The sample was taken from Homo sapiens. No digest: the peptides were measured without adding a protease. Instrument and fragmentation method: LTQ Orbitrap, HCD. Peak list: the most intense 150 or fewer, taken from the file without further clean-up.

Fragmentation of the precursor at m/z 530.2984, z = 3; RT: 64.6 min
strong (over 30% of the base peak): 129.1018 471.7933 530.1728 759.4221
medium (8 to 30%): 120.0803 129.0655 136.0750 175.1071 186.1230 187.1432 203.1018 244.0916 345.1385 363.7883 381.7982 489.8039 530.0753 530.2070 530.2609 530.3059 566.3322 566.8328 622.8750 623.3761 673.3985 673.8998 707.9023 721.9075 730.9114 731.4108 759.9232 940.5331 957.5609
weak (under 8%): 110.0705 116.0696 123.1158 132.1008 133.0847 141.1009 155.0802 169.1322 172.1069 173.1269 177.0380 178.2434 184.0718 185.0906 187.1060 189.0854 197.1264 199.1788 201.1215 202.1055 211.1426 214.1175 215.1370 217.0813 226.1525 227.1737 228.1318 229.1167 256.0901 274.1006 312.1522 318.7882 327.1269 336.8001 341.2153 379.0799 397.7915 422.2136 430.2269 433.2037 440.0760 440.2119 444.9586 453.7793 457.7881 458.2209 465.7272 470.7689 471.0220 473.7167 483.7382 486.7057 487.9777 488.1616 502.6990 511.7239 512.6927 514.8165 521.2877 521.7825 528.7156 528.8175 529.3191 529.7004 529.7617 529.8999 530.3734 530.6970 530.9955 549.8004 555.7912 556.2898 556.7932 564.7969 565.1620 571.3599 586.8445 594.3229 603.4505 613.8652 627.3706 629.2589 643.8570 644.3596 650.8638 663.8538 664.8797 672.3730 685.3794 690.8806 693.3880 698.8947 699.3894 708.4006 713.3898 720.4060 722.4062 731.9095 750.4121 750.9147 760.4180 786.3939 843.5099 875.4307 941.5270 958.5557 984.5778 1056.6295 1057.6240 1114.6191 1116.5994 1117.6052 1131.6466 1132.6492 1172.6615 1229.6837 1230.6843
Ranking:
  AGDTIFNRAKLLNVG	0.99
Monoisotopic mass: 1587.8733 Da
Mass error: +0.1 ppm
Explained intensity: 32%
Bond coverage: 9 of 14
Source protein: Beta-1,4-galactosyltransferase 1 (B4GALT1, P15291)
Species: Homo sapiens
Measured neutral mass: 1587.873 Da
Residues the ladder does not order: F6-R8, A9-L11, V14-G15
Fragment ions:
* 120.08 = immonium F
* 129.07 = b2
* 175.11 = y2
* 244.09 = b3
* 256.09 = int GDT-H2O
* 274.10 = int GDT
* 327.13 = b4-H2O
* 341.22 = int LLN
* 345.14 = b4
* 430.23 = a5
* 440.21 = b5-H2O
* 458.22 = b5
* 566.33 = y10^2+
* 566.83 = y10^2+ iso1
* 594.32 = b11^2+
* 622.88 = y11^2+
* 623.38 = y11^2+ iso1
* 650.86 = b12^2+
* 664.88 = y12-NH3^2+
* 673.40 = y12^2+
* 673.90 = y12^2+ iso1
* 721.91 = y13-H2O^2+
* 722.41 = y13-H2O^2+ iso1
* 730.91 = y13^2+
* 731.41 = y13^2+ iso1
* 731.91 = y13^2+ iso2
* 750.41 = y14-H2O^2+
* 750.91 = y14-NH3^2+
* 759.42 = y14^2+
* 759.92 = y14^2+ iso1
* 760.42 = y14^2+ iso2
* 875.43 = b8
* 1114.62 = y10-NH3
* 1131.65 = y10
* 1132.65 = y10 iso1